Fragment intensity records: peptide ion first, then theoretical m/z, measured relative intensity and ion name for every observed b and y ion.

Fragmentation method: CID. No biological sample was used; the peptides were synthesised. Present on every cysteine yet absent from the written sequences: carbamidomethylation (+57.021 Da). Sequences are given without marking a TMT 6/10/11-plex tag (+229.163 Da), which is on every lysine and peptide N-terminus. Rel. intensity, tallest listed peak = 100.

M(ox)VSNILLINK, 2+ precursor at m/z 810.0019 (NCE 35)
376.276:58 "y1"
377.206:33 "b1"
471.831:2 "y6++"
476.274:13 "b2"
490.319:90 "y2"
563.306:14 "b3"
603.403:72 "y3"
677.349:18 "b4"
716.487:66 "y4"
790.433:50 "b5"
829.571:100 "y5"
903.517:42 "b6"
942.655:22 "y6"
1016.601:56 "b7"
1056.698:24 "y7"
1129.685:58 "b8"
1143.730:58 "y8"
1242.798:58 "y9"
1243.728:21 "b9"

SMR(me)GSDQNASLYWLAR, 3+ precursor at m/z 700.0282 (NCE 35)
246.156:1 "y2"
309.683:2 "b3++"
317.202:1 "b1"
359.240:2 "y3"
381.710:1 "b5++"
439.224:100 "b6++"
448.243:3 "b2"
503.253:4 "b7++"
545.319:8 "y4"
547.293:1 "y9++"
560.274:10 "b8++"
595.793:5 "b9++"
639.309:14 "b10++"
668.836:3 "y11++"
675.381:2 "b4"
708.383:10 "y5"
740.863:1 "y13++"
777.383:28 "b12++"
821.467:8 "y6"
870.422:15 "b13++"
877.440:3 "b6"
891.441:2 "y15++"
908.499:16 "y7"
926.964:6 "b14++"
962.483:10 "b15++"
979.536:7 "y8"
1093.579:4 "y9"
1221.637:25 "y10"

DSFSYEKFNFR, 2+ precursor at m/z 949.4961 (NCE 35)
345.197:5 "b1"
432.229:3 "b2"
436.230:1 "y3"
470.782:2 "y5++"
579.298:3 "b3"
583.299:3 "y4"
658.350:2 "b7++"
660.351:1 "y8++"
666.330:3 "b4"
733.885:3 "y9++"
777.401:100 "y10++"
788.906:4 "b9++"
829.393:3 "b5"
862.440:9 "b10++"
958.436:6 "b6"
1069.599:3 "y6"
1232.662:4 "y7"
1315.693:3 "b7"
1319.695:6 "y8"
1462.762:2 "b8"
1466.763:2 "y9"
1553.795:9 "y10"
1576.805:1 "b9"
1723.873:4 "b10"

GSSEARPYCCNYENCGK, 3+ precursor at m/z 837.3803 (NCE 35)
287.192:6 "b1"
374.224:11 "b2"
376.276:28 "y1"
433.297:33 "y2"
457.748:11 "b7++"
461.256:11 "b3"
539.280:17 "b8++"
557.263:6 "y7++"
590.298:83 "b4"
593.328:50 "y3"
619.295:17 "b9++"
637.279:11 "y8++"
661.335:22 "b5"
699.311:28 "b10++"
707.371:72 "y4"
717.294:17 "y9++"
756.332:44 "b11++"
798.826:11 "y10++"
817.437:72 "b6"
847.352:17 "y11++"
902.385:72 "b13++"
914.489:11 "b7"
925.403:17 "y12++"
959.406:17 "b14++"
960.921:100 "y13++"
999.477:28 "y6"
1025.443:22 "y14++"
1039.422:6 "b15++"
1067.932:17 "b16++"
1068.959:28 "y15++"
1077.553:33 "b8"
1112.475:11 "y16++"
1113.520:22 "y7"
1273.550:11 "y8"
1433.581:11 "y9"
1693.697:6 "y11"